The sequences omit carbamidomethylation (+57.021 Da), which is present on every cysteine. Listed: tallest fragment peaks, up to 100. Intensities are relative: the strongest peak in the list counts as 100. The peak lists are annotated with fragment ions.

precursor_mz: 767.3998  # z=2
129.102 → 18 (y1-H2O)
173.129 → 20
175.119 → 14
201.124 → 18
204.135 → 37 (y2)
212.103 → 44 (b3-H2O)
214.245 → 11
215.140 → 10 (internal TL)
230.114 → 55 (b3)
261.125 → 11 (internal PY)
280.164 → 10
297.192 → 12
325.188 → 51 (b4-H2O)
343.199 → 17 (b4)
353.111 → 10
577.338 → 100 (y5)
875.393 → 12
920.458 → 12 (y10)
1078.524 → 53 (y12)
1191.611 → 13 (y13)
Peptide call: GATLLGTGGGGDPYIGK (prob. 90%)
Modifications: none
Precursor error: +1.0 ppm
Share of listed intensity explained: 80%
Cleavages seen: 6 of 16
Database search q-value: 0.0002
Neutral mass: 1532.785 Da

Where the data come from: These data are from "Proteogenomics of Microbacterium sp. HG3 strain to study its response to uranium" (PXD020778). The sample is from Microbacterium sp. The study examines the proteome of Microbacterium sp. HG3 exposed to 10 µM uranyl nitrate compared with unexposed control cultures. Samples were taken 30 min, 4 h and 24 h after exposure, and spectra were searched against a protein database derived from the strain's complete genome. Sample conditions: strain: HG3. Enzymatic digestion was performed using trypsin. Mass spectrometer used: Q Exactive HF.